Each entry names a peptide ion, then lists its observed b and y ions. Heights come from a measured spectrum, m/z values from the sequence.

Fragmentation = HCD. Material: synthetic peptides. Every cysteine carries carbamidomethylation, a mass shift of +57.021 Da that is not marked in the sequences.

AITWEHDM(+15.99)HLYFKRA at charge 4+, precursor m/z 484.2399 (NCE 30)
185.128 19 b2
246.156 3 y2
286.176 2 b3
342.695 4 y5++
374.251 5 y3
399.237 9 y6++
467.767 4 y7++
488.235 5 y11+++
521.319 21 y4
541.284 15 y8++
550.261 22 y12+++
563.601 3 b13+++
583.944 100 y13+++
598.798 8 y9++
615.635 2 b14+++
621.638 6 y14+++
667.327 30 y10++
684.383 42 y5
731.848 38 y11++
797.467 10 y6
824.888 8 y12++
875.412 2 y13++
934.526 3 y7
1081.561 1 y8
1196.588 1 y9

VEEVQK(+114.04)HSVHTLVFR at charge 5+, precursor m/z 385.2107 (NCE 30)
175.119 41 y1
229.118 28 b2
322.187 44 y2
358.161 7 b3
386.727 26 y6++
421.256 100 y3
479.777 11 y8++
534.340 52 y4
548.307 29 y9++
583.309 26 b14+++
635.388 59 y5
772.446 22 y6
958.547 13 y8

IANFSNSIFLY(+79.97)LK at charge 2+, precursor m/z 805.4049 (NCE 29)
147.113 8 y1
185.128 28 b2
260.197 20 y2
299.171 50 b3
446.240 11 b4
503.227 47 y3
533.272 4 b5
616.311 29 y4
647.315 5 b6
656.323 7 y10++
713.344 7 y11++
734.347 3 b7
748.863 3 y12++
763.379 75 y5
847.431 2 b8
876.463 27 y6
963.495 38 y7
994.499 2 b9
1077.538 43 y8
1107.583 2 b10
1164.570 100 y9
1311.638 36 y10
1350.613 2 b11
1425.681 22 y11
1496.719 9 y12

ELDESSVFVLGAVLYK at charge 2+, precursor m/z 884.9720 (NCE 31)
147.113 11 y1
243.134 9 b2
310.176 27 y2
358.161 20 b3
423.260 30 y3
487.203 11 b4
522.329 24 y4
574.235 5 b5
593.366 13 y5
650.387 63 y6
661.268 4 b6
760.336 4 b7
763.471 54 y7
862.540 39 y8
907.404 3 b8
1006.473 1 b9
1009.608 100 y9
1108.677 29 y10
1195.708 29 y11
1282.741 28 y12
1411.783 7 y13
1526.810 10 y14

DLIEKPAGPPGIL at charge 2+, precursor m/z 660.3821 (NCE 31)
132.102 16 y1
229.118 100 b2
245.186 14 y2
342.202 46 b3
399.260 26 y4
461.256 9 b9++
471.245 18 b4
496.313 44 y5
538.293 16 b11++
546.327 10 y11++
553.334 15 y6
721.424 46 y8
767.430 9 b7
824.451 31 b8
849.519 34 y9
921.504 5 b9
978.562 60 y10
1075.578 78 b11
1091.646 27 y11
1188.662 10 b12

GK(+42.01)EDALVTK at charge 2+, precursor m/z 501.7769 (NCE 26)
147.113 5 y1
228.134 48 b2
248.160 19 y2
347.229 9 y3
357.177 8 b3
460.313 4 y4
472.204 1 b4
473.266 13 y8++
531.350 9 y5
543.241 2 b5
646.377 27 y6
656.325 3 b6
755.393 2 b7
775.420 100 y7
856.441 1 b8

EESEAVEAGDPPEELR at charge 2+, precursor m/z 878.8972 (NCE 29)
175.119 2 y1
259.092 3 b2
288.203 3 y2
346.124 2 b3
417.246 2 y3
475.167 2 b4
546.204 8 b5
643.341 2 y5
645.273 7 b6
740.394 100 y6
774.315 3 b7
845.352 2 b8
855.421 3 y7
912.442 15 y8
983.479 17 y9
1017.401 2 b10
1112.522 26 y10
1211.590 11 y11
1282.627 6 y12
1411.670 1 y13
1498.702 1 y14